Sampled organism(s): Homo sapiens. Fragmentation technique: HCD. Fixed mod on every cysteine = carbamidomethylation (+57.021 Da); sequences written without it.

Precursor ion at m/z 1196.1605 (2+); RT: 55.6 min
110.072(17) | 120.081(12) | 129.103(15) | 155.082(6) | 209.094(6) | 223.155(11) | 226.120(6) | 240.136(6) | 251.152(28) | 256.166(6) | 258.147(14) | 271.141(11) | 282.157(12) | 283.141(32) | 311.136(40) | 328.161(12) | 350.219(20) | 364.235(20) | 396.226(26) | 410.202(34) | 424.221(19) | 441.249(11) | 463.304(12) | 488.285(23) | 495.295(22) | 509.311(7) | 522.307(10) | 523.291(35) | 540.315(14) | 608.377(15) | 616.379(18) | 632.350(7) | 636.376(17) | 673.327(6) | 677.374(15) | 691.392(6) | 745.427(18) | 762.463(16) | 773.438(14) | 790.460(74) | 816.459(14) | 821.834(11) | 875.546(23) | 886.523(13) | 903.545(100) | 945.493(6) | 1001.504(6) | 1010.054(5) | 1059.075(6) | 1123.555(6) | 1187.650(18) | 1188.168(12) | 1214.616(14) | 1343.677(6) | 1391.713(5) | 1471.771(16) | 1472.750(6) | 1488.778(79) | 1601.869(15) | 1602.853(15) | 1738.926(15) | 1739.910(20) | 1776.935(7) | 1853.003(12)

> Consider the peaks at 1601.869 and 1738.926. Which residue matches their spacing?
With a residue mass of 137.059, histidine (H) matches the gap of 137.057.

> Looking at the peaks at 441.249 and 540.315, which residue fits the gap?
The two peaks differ by 99.066; this matches valine (V), residue mass 99.068.

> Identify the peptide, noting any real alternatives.
IGNGVVIHLPGLFEEAEKNVQK
Confidence in the match: firm, 99%

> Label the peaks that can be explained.
imm. H 110.07, imm. F 120.08, y1-H2O 129.10, int(PG) 155.08, int(IH-CO) 223.16, int(IH) 251.15, int(GVV) 256.17, y2-NH3 258.15, int(NGV) 271.14, int(GNGV) 328.16, int(VIH) 350.22, int(IHL) 364.24, b5-NH3 424.22, b5 441.25, int(VIHL) 463.30, y4 488.29, b6-H2O 522.31, b6-NH3 523.29, b6 540.32, y5 616.38, b7-NH3 636.38, int(PGLFEE) 673.33, y6 745.43, a8 762.46, b8-NH3 773.44, b8 790.46, y7 816.46, a9 875.55, b9-NH3 886.52, b9 903.55, y8 945.49, b20^2+ 1059.08, precursor-NH3^2+ 1187.65, y12 1391.71, y13-NH3 1471.77, y13 1488.78, y14 1601.87, y15 1738.93

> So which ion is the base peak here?
Assignment for m/z 903.545: b9, i.e. the first 9 residues (IGNGVVIHL), charge 1+.

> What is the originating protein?
Adenylosuccinate synthetase isozyme 2 (ADSS2, P30520), residues 95 to 116.